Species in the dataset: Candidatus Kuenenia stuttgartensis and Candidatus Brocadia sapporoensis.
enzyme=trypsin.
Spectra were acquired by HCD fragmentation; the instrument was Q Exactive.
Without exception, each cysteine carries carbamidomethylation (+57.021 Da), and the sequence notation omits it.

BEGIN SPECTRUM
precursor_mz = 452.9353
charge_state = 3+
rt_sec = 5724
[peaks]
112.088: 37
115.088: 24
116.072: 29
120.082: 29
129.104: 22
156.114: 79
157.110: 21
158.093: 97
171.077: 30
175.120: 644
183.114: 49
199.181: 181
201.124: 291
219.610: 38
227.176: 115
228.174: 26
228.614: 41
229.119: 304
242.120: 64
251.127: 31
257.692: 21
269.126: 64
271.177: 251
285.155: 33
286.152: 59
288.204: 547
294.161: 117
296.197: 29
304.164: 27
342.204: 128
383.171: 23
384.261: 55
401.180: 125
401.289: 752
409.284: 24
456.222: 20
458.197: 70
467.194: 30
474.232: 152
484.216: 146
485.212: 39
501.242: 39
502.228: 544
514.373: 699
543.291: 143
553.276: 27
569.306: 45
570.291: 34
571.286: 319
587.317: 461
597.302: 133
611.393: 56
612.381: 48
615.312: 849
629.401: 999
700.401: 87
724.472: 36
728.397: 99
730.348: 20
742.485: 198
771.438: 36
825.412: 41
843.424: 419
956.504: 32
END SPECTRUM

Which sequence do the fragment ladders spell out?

In neutral form, the 3+ precursor at m/z 452.9353 has a mass of 1355.784 Da.

y series | from C-terminus | start H2O + H+ (19.018):
y1 175.120: +156.102 = R
y2 288.204: +113.084 = L/I
y3 401.289: +113.085 = L/I
y4 514.373: +113.084 = L/I
y5 629.401: +115.028 = D
y6 742.485: +113.084 = L/I
Gap from the last y ion to MH+: 614.31 = a stretch that the mass alone does not identify

b fragments, read from the N-terminus, starting with one proton (1.007):
b2 286.152: +285.145 = possibly E + R, or V + W (order not shown)
b3 401.180: +115.028 = D
b4 502.228: +101.048 = T
b5 615.312: +113.084 = L/I
b6 728.397: +113.085 = L/I
b7 843.424: +115.027 = D
b8 956.504: +113.080 = L/I
Going from the last b ion to the whole peptide (MH+ minus water): 382.28 = a stretch that the mass alone does not identify

From these steps alone: [gap 285.145]DTLLDLLLR. Mass does not tell L from I, so L stands for either.

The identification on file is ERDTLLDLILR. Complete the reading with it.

ER accounts for the 285.145 gap (calc. 285.144).
Calculated mass 1355.777 Da; observed 1355.784 Da.

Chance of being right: 99%
Marked peaks:
immonium R-NH3: 112.088
y1-H2O: 157.110
y1-NH3: 158.093
y1: 175.120
internal LL-CO: 199.181
internal LD-CO: 201.124
internal LL: 227.176
internal LD: 229.119
y4++: 257.692
b2-NH3: 269.126
y2-NH3: 271.177
b2: 286.152
y2: 288.204
internal LLD: 342.204
b3-H2O: 383.171
y3-NH3: 384.261
b3: 401.180
y3: 401.289
a4: 474.232
b4-H2O: 484.216
b4: 502.228
y4: 514.373
a5: 587.317
b5-H2O: 597.302
y5-H2O: 611.393
b5: 615.312
y5: 629.401
a6: 700.401
y6-H2O: 724.472
b6: 728.397
y6: 742.485
b7-H2O: 825.412
b7: 843.424
b8: 956.504